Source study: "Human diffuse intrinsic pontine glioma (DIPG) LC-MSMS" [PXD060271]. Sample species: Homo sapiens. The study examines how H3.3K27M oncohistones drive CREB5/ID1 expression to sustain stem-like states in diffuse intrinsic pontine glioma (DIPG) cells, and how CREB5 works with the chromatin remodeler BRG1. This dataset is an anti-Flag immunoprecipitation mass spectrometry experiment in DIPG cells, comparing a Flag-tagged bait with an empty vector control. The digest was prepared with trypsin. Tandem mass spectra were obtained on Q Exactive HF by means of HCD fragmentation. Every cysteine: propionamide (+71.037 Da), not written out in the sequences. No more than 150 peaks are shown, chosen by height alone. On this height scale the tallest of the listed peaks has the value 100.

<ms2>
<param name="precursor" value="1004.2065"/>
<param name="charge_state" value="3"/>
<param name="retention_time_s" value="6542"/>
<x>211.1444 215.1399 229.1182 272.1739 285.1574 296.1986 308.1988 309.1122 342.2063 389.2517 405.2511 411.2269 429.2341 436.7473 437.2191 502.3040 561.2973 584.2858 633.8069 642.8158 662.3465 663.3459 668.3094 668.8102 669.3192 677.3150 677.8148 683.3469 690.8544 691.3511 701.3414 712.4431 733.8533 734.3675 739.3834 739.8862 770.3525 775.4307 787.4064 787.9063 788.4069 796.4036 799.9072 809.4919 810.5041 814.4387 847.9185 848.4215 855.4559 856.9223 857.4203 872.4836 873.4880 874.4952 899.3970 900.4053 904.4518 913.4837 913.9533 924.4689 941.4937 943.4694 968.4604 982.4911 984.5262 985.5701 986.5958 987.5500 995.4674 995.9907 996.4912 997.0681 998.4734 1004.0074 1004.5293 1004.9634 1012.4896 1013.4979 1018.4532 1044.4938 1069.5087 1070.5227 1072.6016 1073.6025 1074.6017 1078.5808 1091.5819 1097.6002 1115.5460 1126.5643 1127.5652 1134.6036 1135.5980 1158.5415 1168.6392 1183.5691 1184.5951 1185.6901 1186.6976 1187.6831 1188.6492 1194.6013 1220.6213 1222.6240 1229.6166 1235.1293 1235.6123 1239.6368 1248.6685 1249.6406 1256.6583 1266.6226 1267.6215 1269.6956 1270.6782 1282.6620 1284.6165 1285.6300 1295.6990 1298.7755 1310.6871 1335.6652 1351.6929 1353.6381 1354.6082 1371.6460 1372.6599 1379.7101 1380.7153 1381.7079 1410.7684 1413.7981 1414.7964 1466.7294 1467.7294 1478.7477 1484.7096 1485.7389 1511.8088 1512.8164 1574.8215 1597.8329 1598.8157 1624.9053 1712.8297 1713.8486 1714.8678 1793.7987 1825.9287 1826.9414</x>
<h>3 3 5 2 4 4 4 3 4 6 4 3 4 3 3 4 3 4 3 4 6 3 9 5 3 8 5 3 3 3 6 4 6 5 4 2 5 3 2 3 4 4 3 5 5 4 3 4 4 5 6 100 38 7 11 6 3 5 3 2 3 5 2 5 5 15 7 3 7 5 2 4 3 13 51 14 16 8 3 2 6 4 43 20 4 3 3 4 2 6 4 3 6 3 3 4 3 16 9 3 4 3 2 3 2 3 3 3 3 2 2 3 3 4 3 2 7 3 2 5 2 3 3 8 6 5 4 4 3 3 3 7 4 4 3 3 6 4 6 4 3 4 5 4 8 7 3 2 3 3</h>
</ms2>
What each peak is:
* 389.2517 = y_3
* 561.2973 = y_5
* 662.3465 = y_6
* 775.4307 = y_7
* 872.4836 = y_8
* 436.7473 = y_8(2+)
* 985.5701 = y_9
* 1072.6016 = y_10
* 1185.6901 = y_11
* 1298.7755 = y_12
* 1413.7981 = y_13
* 229.1182 = b_2
* 437.2191 = b_4
* 584.2858 = b_5
* 770.3525 = b_6
* 899.3970 = b_7
* 1012.4896 = b_8
* 1069.5087 = b_9
* 1183.5691 = b_11
* 1284.6165 = b_12
* 642.8158 = b_12(2+)
* 1371.6460 = b_13
* 1484.7096 = b_14
* 1597.8329 = b_15
* 1712.8297 = b_16
* 856.9223 = b_16(2+)
* 1825.9287 = b_17
* 855.4559 = y_8-NH3
* 1168.6392 = y_11-NH3
* 633.8069 = b_12-H2O(2+)
* 1353.6381 = b_13-H2O
* 677.3150 = b_13-H2O(2+)
* 1466.7294 = b_14-H2O
* 733.8533 = b_14-H2O(2+)
* 847.9185 = b_16-H2O(2+)
* 904.4518 = b_17-H2O(2+)
* 211.1444 = internal IP
* 215.1399 = internal IT
* 285.1574 = internal LGGG
* 429.2341 = internal SLLD
* 663.3459 = y_6 isotope
* 677.8148 = b_13-H2O(2+) isotope
* 848.4215 = b_16-H2O(2+) isotope
* 857.4203 = b_16(2+) isotope
* 873.4880 = y_8 isotope
* 874.4952 = y_8 2nd isotope
* 900.4053 = b_7 isotope
* 1013.4979 = b_8 isotope
* 1073.6025 = y_10 isotope
* 1074.6017 = y_10 2nd isotope
* 1186.6976 = y_11 isotope
* 1285.6300 = b_12 isotope
* 1372.6599 = b_13 isotope
* 1414.7964 = y_13 isotope
* 1467.7294 = b_14-H2O isotope
* 1826.9414 = b_17 isotope
Proposed peptides:
1. DIAHFWELGGGTSLLDLISIPITGDTLR [secure, 99%]
Modifications: none; Error: +5.5 ppm; Intensity explained: 54%; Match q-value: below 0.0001; From protein: Cytoplasmic dynein 2 light intermediate chain 1 (DYNC2LI1, Q8TCX1); Location: 80-107; Taxon: Homo sapiens; Measured neutral mass: 3009.598 Da; Order not fixed by the main ion series: D1-I2, A3-H4, G24-D25, T26-R28